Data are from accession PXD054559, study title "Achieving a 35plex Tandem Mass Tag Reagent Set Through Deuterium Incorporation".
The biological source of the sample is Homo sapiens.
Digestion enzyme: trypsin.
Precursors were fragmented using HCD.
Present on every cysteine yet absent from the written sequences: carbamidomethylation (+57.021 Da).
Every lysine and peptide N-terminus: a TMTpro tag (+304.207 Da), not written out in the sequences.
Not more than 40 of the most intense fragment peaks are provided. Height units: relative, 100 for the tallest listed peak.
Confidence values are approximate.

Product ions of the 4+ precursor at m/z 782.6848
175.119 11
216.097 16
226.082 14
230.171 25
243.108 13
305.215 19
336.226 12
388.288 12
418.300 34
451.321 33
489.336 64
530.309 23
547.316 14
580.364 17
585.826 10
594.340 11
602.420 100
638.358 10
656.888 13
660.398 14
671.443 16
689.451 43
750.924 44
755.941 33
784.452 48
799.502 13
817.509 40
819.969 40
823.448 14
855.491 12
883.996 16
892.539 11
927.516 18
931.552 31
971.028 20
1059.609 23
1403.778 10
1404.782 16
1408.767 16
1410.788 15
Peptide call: LALSQNQQSSGAAGPTGKNEEK, 0.99
Modified residues: only the fixed ones; Protein: Luc7-like protein 3 (LUC7L3, O95232); Protein positions: 107-128; Neutral mass: 3126.710 Da; Residues whose order the peaks leave open: P15-T16, G17-K18, N19-E20
What each peak is: int SQ = 216.10, int QN = 243.11, whole tag = 305.22, b1 = 418.30, y1 = 451.32, b2 = 489.34, y2 = 580.36, b3 = 602.42, y6 2+ = 656.89, b4-H2O = 671.44, b4 = 689.45, y8 2+ = 755.94, y9 2+ = 784.45, b5-H2O = 799.50, b5 = 817.51, y10 2+ = 819.97, y4 = 823.45, y11 2+ = 855.49, y12 2+ = 884.00, y13 2+ = 927.52, b6 = 931.55, y14 2+ = 971.03, b7 = 1059.61